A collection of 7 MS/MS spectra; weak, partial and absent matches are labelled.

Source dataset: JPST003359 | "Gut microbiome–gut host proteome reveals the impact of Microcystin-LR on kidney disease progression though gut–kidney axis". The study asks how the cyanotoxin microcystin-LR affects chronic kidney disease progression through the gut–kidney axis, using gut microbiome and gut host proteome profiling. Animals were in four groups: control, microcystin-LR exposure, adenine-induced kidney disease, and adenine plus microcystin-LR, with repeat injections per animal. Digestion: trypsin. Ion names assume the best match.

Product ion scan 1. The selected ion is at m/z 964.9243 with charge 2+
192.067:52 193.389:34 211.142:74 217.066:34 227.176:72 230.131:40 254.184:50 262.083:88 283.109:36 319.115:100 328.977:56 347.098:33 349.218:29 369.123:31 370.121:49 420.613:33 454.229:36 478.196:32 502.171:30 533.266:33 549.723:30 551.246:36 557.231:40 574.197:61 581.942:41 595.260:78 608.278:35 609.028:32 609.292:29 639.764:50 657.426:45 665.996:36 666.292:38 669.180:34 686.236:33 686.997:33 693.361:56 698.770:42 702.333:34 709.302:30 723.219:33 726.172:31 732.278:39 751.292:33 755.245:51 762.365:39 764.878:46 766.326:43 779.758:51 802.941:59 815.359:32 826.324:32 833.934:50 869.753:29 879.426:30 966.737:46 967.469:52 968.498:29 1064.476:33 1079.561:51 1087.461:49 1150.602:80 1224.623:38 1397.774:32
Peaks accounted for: 262.083 b2, 608.278 y5, 879.426 y8, 1079.561 y10, 1150.602 y11
Top hit: SC[+71.0371]QGSC[+71.0371]AALSGLTGC[+71.0371]TTR
Probability correct: 90%
Alternative assignments: none found

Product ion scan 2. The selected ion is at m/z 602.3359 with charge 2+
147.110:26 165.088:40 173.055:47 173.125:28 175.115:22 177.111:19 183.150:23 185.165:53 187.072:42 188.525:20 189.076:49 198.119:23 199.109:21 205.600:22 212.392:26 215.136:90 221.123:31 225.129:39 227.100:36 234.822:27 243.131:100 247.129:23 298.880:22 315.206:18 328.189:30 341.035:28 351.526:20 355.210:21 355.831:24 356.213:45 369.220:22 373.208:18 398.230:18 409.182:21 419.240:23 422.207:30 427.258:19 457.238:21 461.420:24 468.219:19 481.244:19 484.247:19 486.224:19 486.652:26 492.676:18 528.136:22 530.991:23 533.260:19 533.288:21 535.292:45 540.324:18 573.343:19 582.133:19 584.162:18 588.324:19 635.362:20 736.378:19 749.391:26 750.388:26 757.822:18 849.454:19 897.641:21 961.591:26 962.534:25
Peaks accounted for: 215.136 a2, 243.131 b2, 356.213 b3, 422.207 y3, 535.292 y4, 749.391 y6
Top hit: IELVDVLC[+71.0371]TK
Probability correct: 90%
Alternative assignments: none found

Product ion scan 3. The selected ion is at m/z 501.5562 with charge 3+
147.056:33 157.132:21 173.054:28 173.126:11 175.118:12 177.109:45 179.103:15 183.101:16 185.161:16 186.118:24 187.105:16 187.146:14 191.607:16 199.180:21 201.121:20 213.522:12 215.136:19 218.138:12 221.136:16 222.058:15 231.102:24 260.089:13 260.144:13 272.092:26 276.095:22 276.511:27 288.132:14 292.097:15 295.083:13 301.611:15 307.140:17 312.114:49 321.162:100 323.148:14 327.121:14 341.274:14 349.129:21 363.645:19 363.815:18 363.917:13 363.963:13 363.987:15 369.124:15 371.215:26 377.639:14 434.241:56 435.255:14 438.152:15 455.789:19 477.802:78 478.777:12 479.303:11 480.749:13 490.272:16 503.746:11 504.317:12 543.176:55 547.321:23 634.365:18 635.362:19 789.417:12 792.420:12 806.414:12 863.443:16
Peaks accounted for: 147.056 a1, 260.089 GDS internal, 272.092 b4^2, 312.114 b2, 321.162 y2, 349.129 b6^2, 377.639 b7^2, 434.241 y3, 480.749 y9^2, 543.176 b4, 547.321 y4, 634.365 y5, 806.414 y7, 863.443 y8
Top hit: C[+71.0371]HC[+71.0371]GPGGDSLIC[+71.0371]K
Probability correct: 90%
Alternative assignments: none found

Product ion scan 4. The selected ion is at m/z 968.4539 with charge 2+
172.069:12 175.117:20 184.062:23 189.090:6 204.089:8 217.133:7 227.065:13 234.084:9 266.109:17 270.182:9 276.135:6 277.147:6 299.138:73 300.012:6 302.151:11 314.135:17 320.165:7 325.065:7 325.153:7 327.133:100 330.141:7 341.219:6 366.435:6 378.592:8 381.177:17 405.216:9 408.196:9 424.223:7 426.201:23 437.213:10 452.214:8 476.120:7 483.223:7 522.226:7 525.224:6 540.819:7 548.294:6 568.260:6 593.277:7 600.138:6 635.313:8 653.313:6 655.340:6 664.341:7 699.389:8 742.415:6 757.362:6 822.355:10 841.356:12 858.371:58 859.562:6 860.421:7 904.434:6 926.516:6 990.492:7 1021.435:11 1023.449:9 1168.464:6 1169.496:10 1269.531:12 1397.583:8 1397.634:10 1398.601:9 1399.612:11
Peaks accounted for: 175.117 y1, 270.182 VLG internal, 299.138 a2, 327.133 b2, 341.219 VLGA internal, 381.177 PGPE internal, 408.196 b3-H2O, 426.201 b3, 483.223 ATFY internal, 841.356 y7-NH3, 858.371 y7, 1021.435 y8
Top hit: YYVLGATFYPGPEC[+71.0371]ER
Probability correct: 90%
Alternative assignments: none found

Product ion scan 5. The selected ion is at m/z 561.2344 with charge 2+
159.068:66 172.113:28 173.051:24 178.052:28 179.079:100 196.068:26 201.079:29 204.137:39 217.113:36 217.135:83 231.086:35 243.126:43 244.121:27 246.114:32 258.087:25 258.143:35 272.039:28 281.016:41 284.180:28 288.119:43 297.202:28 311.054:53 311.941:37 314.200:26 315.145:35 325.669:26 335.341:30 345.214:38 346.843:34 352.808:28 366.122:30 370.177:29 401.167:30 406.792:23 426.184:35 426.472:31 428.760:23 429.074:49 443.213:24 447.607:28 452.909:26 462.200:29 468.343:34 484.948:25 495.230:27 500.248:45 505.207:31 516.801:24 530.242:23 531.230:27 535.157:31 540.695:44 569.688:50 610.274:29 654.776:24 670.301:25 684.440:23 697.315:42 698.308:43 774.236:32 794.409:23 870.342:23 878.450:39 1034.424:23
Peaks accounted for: 204.137 y2, 610.274 y6, 697.315 y7, 1034.424 y10
Top hit: SSSYSGEYGGK
Probability correct: 90%
Alternative assignments: none found
Modifications: none; Theoretical neutral mass: 1120.4673 Da; Precursor mass error: -11.6 ppm; Explained intensity: 6%; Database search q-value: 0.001

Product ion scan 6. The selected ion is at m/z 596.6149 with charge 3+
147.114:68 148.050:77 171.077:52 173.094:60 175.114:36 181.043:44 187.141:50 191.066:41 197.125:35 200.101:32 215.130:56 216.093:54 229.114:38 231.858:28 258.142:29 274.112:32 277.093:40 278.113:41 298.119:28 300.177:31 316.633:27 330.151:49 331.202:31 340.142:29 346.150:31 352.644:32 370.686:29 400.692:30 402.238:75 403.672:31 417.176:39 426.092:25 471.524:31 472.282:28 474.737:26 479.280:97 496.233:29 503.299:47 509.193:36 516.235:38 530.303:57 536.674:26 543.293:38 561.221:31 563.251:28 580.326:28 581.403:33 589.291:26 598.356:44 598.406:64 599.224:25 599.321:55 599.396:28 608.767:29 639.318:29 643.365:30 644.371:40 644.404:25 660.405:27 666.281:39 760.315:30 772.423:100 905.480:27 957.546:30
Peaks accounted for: 200.101 b3, 530.303 y5, 772.423 y7
Top hit: AAGC[+71.0371]PSGQVC[+71.0371]EIQAGVR
Probability correct: 60%
Alternative assignments: none found

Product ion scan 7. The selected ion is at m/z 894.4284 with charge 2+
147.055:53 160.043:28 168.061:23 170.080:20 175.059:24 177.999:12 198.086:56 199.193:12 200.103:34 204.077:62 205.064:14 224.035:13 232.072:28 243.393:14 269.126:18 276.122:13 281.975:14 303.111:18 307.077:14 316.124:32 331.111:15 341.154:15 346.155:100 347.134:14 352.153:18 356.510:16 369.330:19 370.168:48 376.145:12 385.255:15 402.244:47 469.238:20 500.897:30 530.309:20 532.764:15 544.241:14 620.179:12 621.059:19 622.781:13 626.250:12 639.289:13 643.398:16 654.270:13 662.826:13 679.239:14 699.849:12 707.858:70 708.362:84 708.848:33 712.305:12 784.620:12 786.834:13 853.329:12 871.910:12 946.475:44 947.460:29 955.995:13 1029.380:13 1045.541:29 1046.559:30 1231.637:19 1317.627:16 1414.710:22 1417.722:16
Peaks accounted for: 200.103 b3, 402.244 y4, 530.309 y5, 643.398 y6, 707.858 y13^2, 708.362 y13^2 M+1, 946.475 y8, 1045.541 y9, 1414.710 y13
Top hit: AAGC[+71.0371]PSGQVC[+71.0371]EIQAGVR
Probability correct: 90%
Alternative assignments: none found